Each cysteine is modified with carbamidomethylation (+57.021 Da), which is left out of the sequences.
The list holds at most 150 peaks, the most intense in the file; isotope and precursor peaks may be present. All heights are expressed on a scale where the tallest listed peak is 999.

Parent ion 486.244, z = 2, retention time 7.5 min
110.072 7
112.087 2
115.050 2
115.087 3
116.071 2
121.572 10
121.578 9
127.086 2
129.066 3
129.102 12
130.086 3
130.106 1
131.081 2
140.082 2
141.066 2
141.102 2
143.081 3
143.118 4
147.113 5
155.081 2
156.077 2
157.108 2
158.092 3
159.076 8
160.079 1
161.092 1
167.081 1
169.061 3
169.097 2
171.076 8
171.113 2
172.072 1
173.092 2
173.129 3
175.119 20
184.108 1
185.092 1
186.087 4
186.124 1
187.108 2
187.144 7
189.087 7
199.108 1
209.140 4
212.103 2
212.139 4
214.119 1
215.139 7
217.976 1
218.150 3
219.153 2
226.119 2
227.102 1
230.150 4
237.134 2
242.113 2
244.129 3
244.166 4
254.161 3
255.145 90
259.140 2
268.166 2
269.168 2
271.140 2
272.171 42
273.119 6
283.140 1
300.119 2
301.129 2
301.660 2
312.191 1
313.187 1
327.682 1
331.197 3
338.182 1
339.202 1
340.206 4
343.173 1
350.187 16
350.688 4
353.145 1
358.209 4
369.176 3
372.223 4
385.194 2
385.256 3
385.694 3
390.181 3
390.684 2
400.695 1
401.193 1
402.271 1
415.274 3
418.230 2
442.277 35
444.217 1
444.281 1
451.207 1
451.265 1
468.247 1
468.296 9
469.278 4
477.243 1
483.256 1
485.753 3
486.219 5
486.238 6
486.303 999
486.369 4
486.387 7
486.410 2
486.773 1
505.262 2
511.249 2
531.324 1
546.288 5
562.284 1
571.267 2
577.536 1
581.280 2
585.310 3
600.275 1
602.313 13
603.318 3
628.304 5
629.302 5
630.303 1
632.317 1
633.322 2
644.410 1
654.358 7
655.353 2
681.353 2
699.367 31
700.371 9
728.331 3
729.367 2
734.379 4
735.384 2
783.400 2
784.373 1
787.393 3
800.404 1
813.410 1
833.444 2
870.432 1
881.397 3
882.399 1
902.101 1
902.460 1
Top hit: TGNPPSSPSK
Match probability: 0.98
Next best: none found
Modifications: none
Elemental formula: C40H66N12O16
Calculated mass: 970.4720 Da
Bonds covered: 8 of 9
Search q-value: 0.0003
Protein match: non-specific serine/threonine protein kinase (A0A0F7ST16)
Protein's organism: Phaffia rhodozyma
What each peak is: 147.113 = y1 +K, 331.197 = y3 +PS, 418.230 = y4 +S, 505.262 = y5 +S, 602.313 = y6 +P, 301.660 = y6²⁺, 699.367 = y7 +P, 350.187 = y7²⁺, 813.410 = y8 +N, 870.432 = y9 +G, 159.076 = b2 +TG, 273.119 = b3 +N, 129.102 = y1-H2O, 130.086 = y1-NH3, 313.187 = y3-H2O, 244.129 = y5-H2O²⁺, 681.353 = y7-H2O, 141.066 = b2-H2O, 353.145 = b4-NH3, 131.081 = a2, 477.243 = precursor-H2O²⁺, 130.106 = y1-H2O isotope, 160.079 = b2 isotope, 350.688 = y7²⁺ isotope, 603.318 = y6 isotope, 700.371 = y7 isotope

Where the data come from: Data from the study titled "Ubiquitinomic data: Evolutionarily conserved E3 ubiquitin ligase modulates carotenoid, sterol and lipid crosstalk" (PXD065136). The sample analysed here came from Phaffia rhodozyma. The sample: strain: CBS 6938; material: cells; time: 12 h culture; extract: K-ε-GG ubiquitin remnant peptide enrichment. enzyme=trypsin. The instrument in this experiment was Q Exactive HF-X; ions were fragmented by HCD.